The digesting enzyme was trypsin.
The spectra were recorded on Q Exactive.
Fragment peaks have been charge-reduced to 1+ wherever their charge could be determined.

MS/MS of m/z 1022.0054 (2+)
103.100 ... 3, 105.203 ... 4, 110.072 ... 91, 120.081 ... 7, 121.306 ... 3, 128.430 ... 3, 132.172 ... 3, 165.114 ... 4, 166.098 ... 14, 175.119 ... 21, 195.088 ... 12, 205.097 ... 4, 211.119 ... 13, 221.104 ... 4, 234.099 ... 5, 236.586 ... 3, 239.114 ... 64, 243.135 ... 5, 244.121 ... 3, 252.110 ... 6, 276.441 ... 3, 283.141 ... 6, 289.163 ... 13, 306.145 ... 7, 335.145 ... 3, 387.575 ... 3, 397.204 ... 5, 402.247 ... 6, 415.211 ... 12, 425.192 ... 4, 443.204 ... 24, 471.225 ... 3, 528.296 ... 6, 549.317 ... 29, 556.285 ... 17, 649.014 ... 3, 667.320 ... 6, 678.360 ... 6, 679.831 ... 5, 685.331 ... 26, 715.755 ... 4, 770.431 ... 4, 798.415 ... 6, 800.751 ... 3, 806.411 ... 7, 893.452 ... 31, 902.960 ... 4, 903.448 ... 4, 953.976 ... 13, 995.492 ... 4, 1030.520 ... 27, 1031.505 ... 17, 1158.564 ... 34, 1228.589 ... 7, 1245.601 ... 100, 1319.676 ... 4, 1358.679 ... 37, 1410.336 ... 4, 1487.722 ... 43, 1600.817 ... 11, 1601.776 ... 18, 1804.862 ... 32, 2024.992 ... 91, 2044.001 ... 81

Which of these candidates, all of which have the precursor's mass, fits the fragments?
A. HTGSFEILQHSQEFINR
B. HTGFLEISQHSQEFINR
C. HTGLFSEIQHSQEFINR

HTGFLEISQHSQEFINR, listed as B. Matched b and y ions by option: 11 for A, 19 for B and 13 for C.

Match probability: 0.99
Interpreted peaks:
110.072: immonium H
120.081: immonium F
175.119: y1+
205.097: internal GF
211.119: a2+
221.104: b2-H2O+
239.114: b2+
243.135: internal LE
289.163: y2+
306.145: internal TGF
402.247: y3+
415.211: a4+
425.192: b4-H2O+
443.204: b4+
528.296: a5+
549.317: y4+
556.285: b5+
667.320: b6-H2O+
678.360: y5+
685.331: b6+
798.415: b7+
806.411: y6+
893.452: y7+
902.960: y15++
995.492: b9-H2O+
1030.520: y8+
1158.564: y9+
1228.589: y10-NH3+
1245.601: y10+
1358.679: y11+
1487.722: y12+
1600.817: y13+